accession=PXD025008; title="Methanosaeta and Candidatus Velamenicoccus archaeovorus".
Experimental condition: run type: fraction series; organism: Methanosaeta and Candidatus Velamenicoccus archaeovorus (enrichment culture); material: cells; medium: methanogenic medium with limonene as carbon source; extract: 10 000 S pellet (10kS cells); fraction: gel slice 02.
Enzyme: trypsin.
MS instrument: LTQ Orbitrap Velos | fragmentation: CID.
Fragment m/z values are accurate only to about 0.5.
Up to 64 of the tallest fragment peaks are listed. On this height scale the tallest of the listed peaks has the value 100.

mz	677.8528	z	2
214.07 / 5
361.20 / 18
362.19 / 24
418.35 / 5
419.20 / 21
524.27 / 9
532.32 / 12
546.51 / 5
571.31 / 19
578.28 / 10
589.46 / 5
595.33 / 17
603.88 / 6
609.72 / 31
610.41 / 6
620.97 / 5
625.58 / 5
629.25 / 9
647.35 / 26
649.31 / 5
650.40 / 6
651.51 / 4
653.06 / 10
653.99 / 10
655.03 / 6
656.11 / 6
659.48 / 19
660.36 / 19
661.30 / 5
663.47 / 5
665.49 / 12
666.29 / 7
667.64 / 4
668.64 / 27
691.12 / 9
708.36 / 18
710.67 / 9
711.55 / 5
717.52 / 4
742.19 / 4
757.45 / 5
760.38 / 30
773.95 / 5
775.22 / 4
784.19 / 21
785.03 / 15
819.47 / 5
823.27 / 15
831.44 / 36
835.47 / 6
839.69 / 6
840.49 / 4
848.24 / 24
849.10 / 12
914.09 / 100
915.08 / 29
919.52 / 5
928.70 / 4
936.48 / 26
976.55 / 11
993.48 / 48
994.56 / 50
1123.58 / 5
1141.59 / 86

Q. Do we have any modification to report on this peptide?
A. No, none to report.

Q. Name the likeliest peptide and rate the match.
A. NVFYALDIGSQK, 99%

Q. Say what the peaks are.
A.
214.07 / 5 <b2>
361.20 / 18 <b3>
362.19 / 24 <y3>
418.35 / 5 <?>
419.20 / 21 <y4>
524.27 / 9 <b4>
532.32 / 12 <y5>
546.51 / 5 <?>
571.31 / 19 <y10++>
578.28 / 10 <b5-NH3>
589.46 / 5 <?>
595.33 / 17 <b5>
603.88 / 6 <?>
609.72 / 31 <?>
610.41 / 6 <?>
620.97 / 5 <y11++>
625.58 / 5 <?>
629.25 / 9 <y6-H2O>
647.35 / 26 <y6>
649.31 / 5 <?>
650.40 / 6 <?>
651.51 / 4 <?>
653.06 / 10 <?>
653.99 / 10 <?>
655.03 / 6 <?>
656.11 / 6 <?>
659.48 / 19 <?>
660.36 / 19 <?>
661.30 / 5 <?>
663.47 / 5 <?>
665.49 / 12 <?>
666.29 / 7 <?>
667.64 / 4 <?>
668.64 / 27 <?>
691.12 / 9 <?>
708.36 / 18 <b6>
710.67 / 9 <?>
711.55 / 5 <?>
717.52 / 4 <?>
742.19 / 4 <?>
757.45 / 5 <?>
760.38 / 30 <y7>
773.95 / 5 <?>
775.22 / 4 <?>
784.19 / 21 <?>
785.03 / 15 <?>
819.47 / 5 <?>
823.27 / 15 <b7>
831.44 / 36 <y8>
835.47 / 6 <?>
839.69 / 6 <?>
840.49 / 4 <?>
848.24 / 24 <?>
849.10 / 12 <?>
914.09 / 100 <?>
915.08 / 29 <?>
919.52 / 5 <b8-NH3>
928.70 / 4 <?>
936.48 / 26 <b8>
976.55 / 11 <y9-H2O or b9-NH3>
993.48 / 48 <b9>
994.56 / 50 <y9>
1123.58 / 5 <y10-H2O>
1141.59 / 86 <y10>

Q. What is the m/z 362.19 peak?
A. The identity of the m/z 362.19 peak is y3: the last 3 residues (SQK), charge 1+.

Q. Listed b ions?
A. b2, b3, b4, b5, b6, b7, b8 and b9.

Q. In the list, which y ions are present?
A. y3, y4, y5, y6, y7, y8, y9, y10 and y11.

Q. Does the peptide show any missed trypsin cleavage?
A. None.